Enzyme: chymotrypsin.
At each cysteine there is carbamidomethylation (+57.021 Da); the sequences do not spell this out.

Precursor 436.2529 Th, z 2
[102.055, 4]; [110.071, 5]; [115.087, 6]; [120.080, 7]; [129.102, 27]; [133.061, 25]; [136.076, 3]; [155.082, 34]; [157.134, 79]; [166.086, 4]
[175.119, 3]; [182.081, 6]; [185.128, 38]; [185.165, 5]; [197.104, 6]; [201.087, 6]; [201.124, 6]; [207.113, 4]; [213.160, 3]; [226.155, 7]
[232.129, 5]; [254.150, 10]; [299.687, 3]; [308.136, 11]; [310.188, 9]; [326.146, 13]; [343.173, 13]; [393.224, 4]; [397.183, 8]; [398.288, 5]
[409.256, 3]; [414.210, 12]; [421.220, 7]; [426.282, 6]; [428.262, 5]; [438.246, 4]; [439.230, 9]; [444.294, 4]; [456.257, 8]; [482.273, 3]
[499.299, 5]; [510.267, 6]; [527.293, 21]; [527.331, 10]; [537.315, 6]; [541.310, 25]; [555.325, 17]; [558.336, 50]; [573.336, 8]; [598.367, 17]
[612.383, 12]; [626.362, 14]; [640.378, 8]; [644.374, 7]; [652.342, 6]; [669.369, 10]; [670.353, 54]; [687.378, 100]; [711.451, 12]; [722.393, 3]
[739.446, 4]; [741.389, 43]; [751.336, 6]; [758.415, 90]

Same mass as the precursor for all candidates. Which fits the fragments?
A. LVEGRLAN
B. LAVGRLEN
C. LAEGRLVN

Option C.

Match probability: 99%
Labelled peaks:
102.06 → Imm-E
133.06 → y1
157.13 → a2
185.13 → b2
185.17 → internal LV-CO
201.09 → internal AE
213.16 → internal LV
232.13 → y2
343.17 → internal EGR
414.21 → internal AEGR
426.28 → internal GRLV
456.26 → internal EGRL
499.30 → a5
510.27 → b5-NH3
527.29 → b5
541.31 → y5-NH3
558.34 → y5
612.38 → a6
640.38 → b6
669.37 → y6-H2O
670.35 → y6-NH3
687.38 → y6
711.45 → a7
739.45 → b7
741.39 → y7-NH3
758.42 → y7